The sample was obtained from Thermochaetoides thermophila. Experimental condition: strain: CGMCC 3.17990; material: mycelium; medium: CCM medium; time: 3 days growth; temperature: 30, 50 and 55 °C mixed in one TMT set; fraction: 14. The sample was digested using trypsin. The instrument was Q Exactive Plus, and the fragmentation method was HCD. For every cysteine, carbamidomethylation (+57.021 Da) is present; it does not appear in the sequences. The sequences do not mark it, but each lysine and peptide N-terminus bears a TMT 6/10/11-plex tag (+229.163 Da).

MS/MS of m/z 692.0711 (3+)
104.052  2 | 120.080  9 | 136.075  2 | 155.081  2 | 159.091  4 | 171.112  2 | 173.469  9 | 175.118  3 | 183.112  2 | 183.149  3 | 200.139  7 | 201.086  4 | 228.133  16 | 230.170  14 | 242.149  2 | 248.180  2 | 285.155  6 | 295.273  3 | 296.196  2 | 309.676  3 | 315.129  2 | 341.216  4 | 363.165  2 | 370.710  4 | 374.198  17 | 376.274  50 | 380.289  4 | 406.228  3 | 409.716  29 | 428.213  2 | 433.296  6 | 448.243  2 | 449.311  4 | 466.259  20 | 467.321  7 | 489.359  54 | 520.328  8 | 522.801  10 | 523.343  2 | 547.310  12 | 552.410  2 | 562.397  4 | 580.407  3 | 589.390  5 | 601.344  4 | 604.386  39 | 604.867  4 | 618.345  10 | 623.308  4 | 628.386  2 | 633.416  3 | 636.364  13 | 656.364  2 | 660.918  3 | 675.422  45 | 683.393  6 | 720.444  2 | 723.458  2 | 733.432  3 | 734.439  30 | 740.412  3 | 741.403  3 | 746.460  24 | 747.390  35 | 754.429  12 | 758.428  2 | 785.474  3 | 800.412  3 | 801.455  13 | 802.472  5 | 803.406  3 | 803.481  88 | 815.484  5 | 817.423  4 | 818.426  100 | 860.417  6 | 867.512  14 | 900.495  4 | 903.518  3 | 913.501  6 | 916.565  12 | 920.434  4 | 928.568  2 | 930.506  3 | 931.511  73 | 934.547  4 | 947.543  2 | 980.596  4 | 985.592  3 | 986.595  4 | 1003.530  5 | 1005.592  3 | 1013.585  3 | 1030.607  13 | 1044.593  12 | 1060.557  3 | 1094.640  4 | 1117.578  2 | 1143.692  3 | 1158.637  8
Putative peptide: M[Oxidation]AVAEALLNLGAADIK, 0.99
Formula: C86[13C]8H162N20[15N]2O27S; Calculated mass: 2073.1910 Da; Matched intensity: 68%; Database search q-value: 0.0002; Protein: Phosphoribosylformylglycinamidine synthase (CTHT_0031290, G0S4K1); Location: 745-760; Protein's organism: Chaetomium thermophilum; Measured neutral mass: 2073.191 Da; Stretches of unproven order: M1-A2
Fragment assignments: b6 818.426; y6 803.481; b7 931.511; y2 489.359; y1 376.274; y4 675.422; y3 604.386; b5 747.390; y5 746.460; LN internal 228.133; intact tag 230.170; b7-CH4SO 867.512; y8 1030.607; b3 547.310; b8 1044.593; b6-CH4SO 754.429; y7 916.565; b4 618.345; b9 1158.637; LN-CO internal 200.139; b5-CH4SO 683.393; NLG internal 285.155; b7-H2O 913.501; AE internal 201.086; LLN internal 341.216; b8-CH4SO 980.596; b9-CH4SO 1094.640; y6-H2O 785.474; a7 903.518; b6-H2O 800.412; y8-NH3 1013.585; y9 1143.692; M immonium 104.052; b2 448.243; AVA internal 242.149; AV internal 171.112; GAAD internal 315.129
Looks chimeric with: VADAATAAVNDVTNTLANTSISGK (4+, m/z 691.38): y2 433.296; y3 520.328; y4 633.416; y5 720.444; b6 758.428; b8 900.495